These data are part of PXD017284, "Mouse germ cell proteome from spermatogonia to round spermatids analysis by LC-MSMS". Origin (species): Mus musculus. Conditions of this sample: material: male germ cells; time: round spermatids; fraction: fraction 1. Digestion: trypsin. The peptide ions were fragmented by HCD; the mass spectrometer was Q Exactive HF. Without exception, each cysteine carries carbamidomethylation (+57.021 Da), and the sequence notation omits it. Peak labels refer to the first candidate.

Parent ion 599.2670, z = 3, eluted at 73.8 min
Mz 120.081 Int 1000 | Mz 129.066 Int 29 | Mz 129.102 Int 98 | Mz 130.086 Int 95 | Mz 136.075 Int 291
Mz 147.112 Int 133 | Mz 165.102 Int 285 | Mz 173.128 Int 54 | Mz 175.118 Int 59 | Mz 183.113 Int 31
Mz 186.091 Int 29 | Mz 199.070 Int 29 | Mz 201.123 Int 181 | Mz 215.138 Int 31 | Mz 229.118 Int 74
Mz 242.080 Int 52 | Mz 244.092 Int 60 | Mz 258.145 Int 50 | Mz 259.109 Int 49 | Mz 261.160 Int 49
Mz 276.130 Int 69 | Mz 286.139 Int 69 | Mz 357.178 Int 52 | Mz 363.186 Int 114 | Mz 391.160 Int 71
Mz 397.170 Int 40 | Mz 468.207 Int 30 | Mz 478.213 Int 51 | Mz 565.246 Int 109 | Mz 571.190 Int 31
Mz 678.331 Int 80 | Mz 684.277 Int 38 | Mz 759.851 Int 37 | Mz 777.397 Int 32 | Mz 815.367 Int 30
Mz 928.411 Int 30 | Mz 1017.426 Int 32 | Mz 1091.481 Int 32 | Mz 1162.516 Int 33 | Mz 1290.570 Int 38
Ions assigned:
ion	m/z
y1+	147.112
y3+	363.186
y4+	478.213
y5+	565.246
y6+	678.331
y7+	777.397
b3+	391.160
y1-H2O+	129.102
y1-NH3+	130.086
y2-H2O+	258.145
b2-NH3+	259.109
internal GA	129.066
internal LS-CO	173.128
internal LS-H2O	183.113
internal LS	201.123
internal DL	229.118
internal QD	244.092
internal DLG	286.139
internal QDL	357.178
immonium F	120.081
immonium Y	136.075
Peptide: FQDLGAAYEVLSDSEK with an aluminium ion in place of three protons (+23.958 Da); the site is not settled
P(correct): 90%
Protein match: DnaJ homolog subfamily B member 11 (Dnajb11, Q99KV1) | Organism: Mus musculus